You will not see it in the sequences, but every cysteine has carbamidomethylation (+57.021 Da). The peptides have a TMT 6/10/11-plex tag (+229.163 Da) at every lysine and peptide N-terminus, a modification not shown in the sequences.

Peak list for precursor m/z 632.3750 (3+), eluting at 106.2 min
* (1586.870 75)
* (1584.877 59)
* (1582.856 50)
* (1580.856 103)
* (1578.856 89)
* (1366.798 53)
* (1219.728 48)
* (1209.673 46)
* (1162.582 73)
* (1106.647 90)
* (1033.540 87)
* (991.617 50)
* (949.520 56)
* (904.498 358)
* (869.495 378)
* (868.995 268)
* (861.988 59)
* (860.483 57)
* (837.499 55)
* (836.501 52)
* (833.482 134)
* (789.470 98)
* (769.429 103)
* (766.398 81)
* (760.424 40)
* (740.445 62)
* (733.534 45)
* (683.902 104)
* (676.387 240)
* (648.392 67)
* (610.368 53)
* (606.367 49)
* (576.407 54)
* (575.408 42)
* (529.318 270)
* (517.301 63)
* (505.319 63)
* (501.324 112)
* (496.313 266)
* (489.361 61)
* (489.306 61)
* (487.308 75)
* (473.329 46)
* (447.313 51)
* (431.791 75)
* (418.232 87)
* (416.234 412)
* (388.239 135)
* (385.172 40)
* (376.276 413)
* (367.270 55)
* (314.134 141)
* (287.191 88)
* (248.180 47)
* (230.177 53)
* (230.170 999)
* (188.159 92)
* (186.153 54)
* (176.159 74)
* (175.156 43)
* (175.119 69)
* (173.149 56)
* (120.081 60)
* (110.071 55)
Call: GEIFLDEEKK (confidence 99%)
Mods: only the fixed ones
Calculated monoisotopic mass: 1894.1020 Da
Precursor mass error: +0.6 ppm
Explained intensity: 60%
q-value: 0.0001
Order taken from the database: none
Explained peaks: 120.081 = imm. F; 230.170 = whole tag; 287.191 = b1; 367.270 = y2 2+; 376.276 = y1; 388.239 = a2; 416.234 = b2; 431.791 = y3 2+; 487.308 = y4-H2O 2+; 496.313 = y4 2+; 501.324 = a3; 529.318 = b3; 610.368 = y6 2+; 648.392 = a4; 676.387 = b4; 683.902 = y7 2+; 733.534 = y2; 740.445 = y8 2+; 760.424 = b9 2+; 789.470 = b5; 904.498 = b6; 991.617 = y4; 1033.540 = b7; 1106.647 = y5; 1162.582 = b8; 1219.728 = y6; 1366.798 = y7

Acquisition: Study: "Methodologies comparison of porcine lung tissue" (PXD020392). Taxonomy: Sus scrofa domesticus. Recorded for this sample: material: lung tissue; tmt mix: control and hydrogen sulfide inhalation lung samples; fraction: fraction 4. The peptides come from proteins digested with trypsin. Fragmentation: HCD; instrument: Orbitrap Fusion Lumos.